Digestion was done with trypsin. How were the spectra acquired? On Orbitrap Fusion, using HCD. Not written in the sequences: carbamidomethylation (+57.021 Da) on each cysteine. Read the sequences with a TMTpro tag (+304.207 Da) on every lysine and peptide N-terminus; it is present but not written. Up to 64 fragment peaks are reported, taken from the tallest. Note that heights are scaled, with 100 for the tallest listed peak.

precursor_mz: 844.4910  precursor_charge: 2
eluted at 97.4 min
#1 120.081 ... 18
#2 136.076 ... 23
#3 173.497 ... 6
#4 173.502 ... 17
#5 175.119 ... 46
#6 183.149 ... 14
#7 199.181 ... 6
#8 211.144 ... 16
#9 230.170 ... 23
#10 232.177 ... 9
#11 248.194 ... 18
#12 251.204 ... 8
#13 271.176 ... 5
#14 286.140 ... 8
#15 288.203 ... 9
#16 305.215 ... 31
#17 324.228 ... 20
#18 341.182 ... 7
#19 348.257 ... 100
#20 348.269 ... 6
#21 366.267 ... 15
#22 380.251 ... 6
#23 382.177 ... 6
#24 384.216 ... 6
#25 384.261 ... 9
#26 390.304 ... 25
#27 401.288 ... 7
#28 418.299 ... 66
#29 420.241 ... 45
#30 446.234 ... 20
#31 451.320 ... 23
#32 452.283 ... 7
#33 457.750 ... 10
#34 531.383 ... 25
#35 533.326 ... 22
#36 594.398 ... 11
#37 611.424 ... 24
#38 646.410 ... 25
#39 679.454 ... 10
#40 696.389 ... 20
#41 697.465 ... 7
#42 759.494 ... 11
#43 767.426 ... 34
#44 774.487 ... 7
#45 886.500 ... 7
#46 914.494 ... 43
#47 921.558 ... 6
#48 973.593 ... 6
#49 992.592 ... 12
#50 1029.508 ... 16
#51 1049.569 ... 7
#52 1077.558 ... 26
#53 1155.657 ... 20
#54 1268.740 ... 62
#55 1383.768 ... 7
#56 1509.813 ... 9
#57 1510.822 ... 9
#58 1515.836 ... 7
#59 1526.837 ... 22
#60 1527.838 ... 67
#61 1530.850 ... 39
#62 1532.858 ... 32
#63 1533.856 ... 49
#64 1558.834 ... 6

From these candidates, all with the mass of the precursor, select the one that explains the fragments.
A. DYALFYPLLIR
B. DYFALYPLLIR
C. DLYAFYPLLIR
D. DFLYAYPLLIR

Option C.

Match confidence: almost certain, 99%
Identified fragments: y1 (175.119), y2 (288.203), y3 (401.288), y5 (611.424), y6 (774.487), y7 (921.558), y8 (992.592), y9 (1155.657), y10 (1268.740), b1 (420.241), b2 (533.326), b3 (696.389), b4 (767.426), b5 (914.494), b6 (1077.558), y2-NH3 (271.176), y3-NH3 (384.261), y5-NH3 (594.398), a5 (886.500), a6 (1049.569), PLL internal (324.228), YAF internal (382.177), Imm-F (120.081), Imm-Y (136.076), intact tag (305.215)